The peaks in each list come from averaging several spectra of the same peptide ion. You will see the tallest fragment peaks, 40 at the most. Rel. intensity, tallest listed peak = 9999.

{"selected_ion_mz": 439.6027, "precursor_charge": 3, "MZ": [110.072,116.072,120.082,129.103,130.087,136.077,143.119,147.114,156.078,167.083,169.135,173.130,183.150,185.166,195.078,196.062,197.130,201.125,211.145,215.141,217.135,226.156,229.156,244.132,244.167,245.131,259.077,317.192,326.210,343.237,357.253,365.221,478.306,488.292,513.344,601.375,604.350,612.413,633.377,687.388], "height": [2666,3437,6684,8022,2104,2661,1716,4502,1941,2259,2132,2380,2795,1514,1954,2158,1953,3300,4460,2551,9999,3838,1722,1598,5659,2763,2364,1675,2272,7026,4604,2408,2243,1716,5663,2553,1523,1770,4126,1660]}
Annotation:
  147.114 y(1)+
  343.237 y(3)+
  513.344 y(5)+
  612.413 y(6)+
  604.350 b(6)+
  129.103 y(1)-H2O+
  130.087 y(1)-NH3+
  229.156 y(2)-NH3+
  326.210 y(3)-NH3+
  687.388 b(7)-H2O+
  120.082 imm(F)
Suggested sequence: KSFLGATVGLPVK
How sure: probable, 90%
Modified residues: none
Calculated monoisotopic mass: 1315.7864 Da
Intensity explained: 33%
Backbone bonds with an ion: 5 of 12

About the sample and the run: Taxon: Escherichia coli. Acquired with HCD fragmentation.